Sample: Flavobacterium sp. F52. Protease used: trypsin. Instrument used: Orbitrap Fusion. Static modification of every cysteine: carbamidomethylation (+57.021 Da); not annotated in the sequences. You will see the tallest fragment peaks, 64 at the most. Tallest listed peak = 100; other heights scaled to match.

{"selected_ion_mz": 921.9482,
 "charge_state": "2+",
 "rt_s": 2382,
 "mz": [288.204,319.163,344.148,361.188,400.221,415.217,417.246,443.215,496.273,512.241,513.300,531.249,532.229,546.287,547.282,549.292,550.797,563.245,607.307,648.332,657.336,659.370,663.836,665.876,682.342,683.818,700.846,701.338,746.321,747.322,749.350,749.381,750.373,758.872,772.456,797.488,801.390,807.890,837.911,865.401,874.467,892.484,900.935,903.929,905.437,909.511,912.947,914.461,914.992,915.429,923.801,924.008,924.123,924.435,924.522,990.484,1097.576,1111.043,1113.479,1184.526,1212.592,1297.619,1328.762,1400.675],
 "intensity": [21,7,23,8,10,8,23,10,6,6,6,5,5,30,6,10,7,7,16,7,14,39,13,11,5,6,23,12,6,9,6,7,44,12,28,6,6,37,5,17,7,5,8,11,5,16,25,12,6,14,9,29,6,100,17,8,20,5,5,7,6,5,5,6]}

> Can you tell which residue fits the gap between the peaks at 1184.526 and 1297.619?
Observed 113.093, residue mass 113.084, matched to leucine or isoleucine (L/I).

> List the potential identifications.
LDDVSTDGMHLIEEIR (confidence 99%)

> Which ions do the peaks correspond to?
  288.20 y2
  417.25 y3
  546.29 y4
  659.37 y5
  772.46 y6
  909.51 y7
  1097.58 y9
  549.29 y9^2
  1212.59 y10
  657.34 y11^2
  1400.68 y12
  700.85 y12^2
  750.37 y13^2
  807.89 y14^2
  865.40 y15^2
  344.15 b3
  443.22 b4
  746.32 b7
  1184.53 b11
  1297.62 b12
  400.22 y3-17
  892.48 y7-17
  648.33 y11-18^2
  512.24 b5-18
  415.22 a4
  912.95 p-18^2

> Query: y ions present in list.
y2, y3, y4, y5, y6, y7, y9, y10, y11, y12, y13, y14 and y15.

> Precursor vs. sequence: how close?
The computed m/z is 921.9487; the error is therefore -0.6 ppm.

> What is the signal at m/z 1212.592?
The ion at m/z 1212.592 is y10, corresponding to the last 10 residues (DGMHLIEEIR), charge 1+.

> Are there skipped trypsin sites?
Missed cleavages: none.